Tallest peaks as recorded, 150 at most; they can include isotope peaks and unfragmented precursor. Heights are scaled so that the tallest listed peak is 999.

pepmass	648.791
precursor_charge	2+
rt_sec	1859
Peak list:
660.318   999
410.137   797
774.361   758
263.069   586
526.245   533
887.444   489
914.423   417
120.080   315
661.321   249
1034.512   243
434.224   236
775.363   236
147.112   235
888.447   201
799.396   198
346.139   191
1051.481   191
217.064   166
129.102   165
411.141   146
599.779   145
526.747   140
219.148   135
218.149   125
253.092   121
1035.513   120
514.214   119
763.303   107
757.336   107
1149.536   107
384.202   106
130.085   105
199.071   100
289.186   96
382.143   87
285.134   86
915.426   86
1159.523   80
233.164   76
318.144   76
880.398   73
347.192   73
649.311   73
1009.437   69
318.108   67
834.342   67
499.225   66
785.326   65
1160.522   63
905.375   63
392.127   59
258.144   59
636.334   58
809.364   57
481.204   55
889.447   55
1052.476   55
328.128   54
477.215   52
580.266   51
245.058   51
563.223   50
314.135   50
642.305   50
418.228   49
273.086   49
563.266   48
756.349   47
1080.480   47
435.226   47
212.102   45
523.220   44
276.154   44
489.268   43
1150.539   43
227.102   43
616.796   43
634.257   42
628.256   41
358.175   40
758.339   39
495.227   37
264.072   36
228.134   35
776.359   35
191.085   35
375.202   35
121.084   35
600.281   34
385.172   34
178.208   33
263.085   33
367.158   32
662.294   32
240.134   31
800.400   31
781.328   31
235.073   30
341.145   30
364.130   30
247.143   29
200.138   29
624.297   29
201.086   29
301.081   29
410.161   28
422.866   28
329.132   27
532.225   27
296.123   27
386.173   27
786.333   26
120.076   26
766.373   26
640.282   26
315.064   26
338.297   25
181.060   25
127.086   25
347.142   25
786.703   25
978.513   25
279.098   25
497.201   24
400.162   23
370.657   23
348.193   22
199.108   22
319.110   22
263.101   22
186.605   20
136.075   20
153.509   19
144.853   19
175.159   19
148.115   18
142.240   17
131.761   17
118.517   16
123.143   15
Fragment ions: 120.080: Imm-F, 121.084: Imm-F iso1, 129.102: y1-H2O, 130.085: y1-NH3, 147.112: y1, 148.115: y1 iso1, 199.071: b2-CH4SO, 199.108: int. PE-CO, 200.138: int. IN-CO, 201.086: int. AE, 212.102: int. NP, 227.102: int. PE, 228.134: int. IN, 235.073: a2, 245.058: b2-H2O, 258.144: y2-H2O, 263.069: b2, 263.101: int. DF, 264.072: b2 iso1, 276.154: y2, 296.123: int. PES-H2O, 314.135: int. PES, 341.145: int. NPE, 346.139: b3-CH4SO, 347.142: b3-CH4SO iso1, 347.192: y3, 348.193: y3 iso1, 375.202: int. FIN, 382.143: a3, 385.172: int. PESA, 392.127: b3-H2O, 410.137: b3, 411.141: b3 iso1, 434.224: y4, 435.226: y4 iso1, 495.227: a4, 514.214: int. PESAE, 523.220: b4, 563.266: y5, 616.796: p-CH4SO++, 640.282: p-NH3++, 642.305: y6-H2O, 660.318: y6, 661.321: y6 iso1, 756.349: y7-H2O, 757.336: y7-NH3, 758.339: y7-NH3 iso1, 774.361: y7, 775.363: y7 iso1, 776.359: y7 iso2, 887.444: y8, 888.447: y8 iso1, 889.447: y8 iso2, 1034.512: y9, 1035.513: y9 iso1, 1149.536: y10, 1150.539: y10 iso1
Assignment: M(ox)DFINPESAEK
P(correct): 0.99
Also possible: none close
Modifications: oxidation on M1
Formula: C55H85N13O21S
Calculated mass: 1295.5704 Da
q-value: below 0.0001
Organism: Flavobacterium johnsoniae
Order taken from the database: none
Probable second peptide in the scan: VFHDYFAEAAK/2 at m/z 649.31, with 218.149: y2, 247.143: b2, 289.186: y3, 384.202: b3, 418.228: y4, 489.268: y5, 499.225: b4, 636.334: y6, 662.294: b5, 799.396: y7, 809.364: b6, 880.398: b7, 914.423: y8, 1009.437: b8, 1051.481: y9, 1080.480: b9

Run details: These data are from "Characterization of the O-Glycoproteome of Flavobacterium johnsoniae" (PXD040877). The sample comes from Flavobacterium johnsoniae UW101. Proteins were proteolysed with trypsin. Measurements were performed with Orbitrap Fusion Lumos as the instrument.